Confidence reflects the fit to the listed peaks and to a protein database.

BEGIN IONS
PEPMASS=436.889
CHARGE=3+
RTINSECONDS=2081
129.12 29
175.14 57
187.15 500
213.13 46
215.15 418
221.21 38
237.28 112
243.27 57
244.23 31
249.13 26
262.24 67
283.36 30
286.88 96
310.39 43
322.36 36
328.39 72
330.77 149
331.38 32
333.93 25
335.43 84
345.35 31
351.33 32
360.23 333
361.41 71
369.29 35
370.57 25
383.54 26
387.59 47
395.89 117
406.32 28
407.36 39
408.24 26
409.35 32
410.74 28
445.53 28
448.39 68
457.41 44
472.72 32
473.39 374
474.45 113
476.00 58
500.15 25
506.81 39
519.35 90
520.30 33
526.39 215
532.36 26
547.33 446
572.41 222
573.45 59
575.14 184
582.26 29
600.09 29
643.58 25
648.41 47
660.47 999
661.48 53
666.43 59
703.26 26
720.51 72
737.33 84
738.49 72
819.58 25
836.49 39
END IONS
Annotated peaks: 360.23 y3 | 473.39 y4 | 237.28 y4++ | 572.41 y5 | 286.88 y5++ | 643.58 y6 | 322.36 y6++ | 215.15 y6+++ | 395.89 y7++ | 526.39 y9++ | 575.14 y10++ | 519.35 b4 | 666.43 b5 | 737.33 b6 | 836.49 b7 | 129.12 y1-H2O | 361.41 y3 13C | 474.45 y4 13C | 520.30 b4 13C | 573.45 y5 13C
Suggested sequence: C[+57.0215]PTC[+57.0215]FAVLGRK (very high, 99%)
Calculated mass: 1307.6478 Da | Backbone bonds with an ion: 7 of 10 | Residues whose order the peaks leave open: T3-C4, G9-K11

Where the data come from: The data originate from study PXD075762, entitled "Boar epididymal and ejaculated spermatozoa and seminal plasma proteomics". The sample comes from Sus scrofa domesticus. SDS protein extraction, SDS-PAGE (4-20%) cut into 20 bands, in-gel digestion, C18 zip-tip cleanup; nanoLC (PepMap C18 50 cm, 90 min gradient) on LTQ Orbitrap Velos, positive DDA top-20 CID. Conditions of this sample: strain: Pietrain; material: epididymal spermatozoa; health: mature fertile; fraction: gel band 16; extract: SDS extraction, SDS-PAGE in-gel tryptic digest. Digestion enzyme: trypsin. Setup: LTQ Orbitrap Velos, CID. Fragment masses are of low resolution, good to about 0.5 m/z.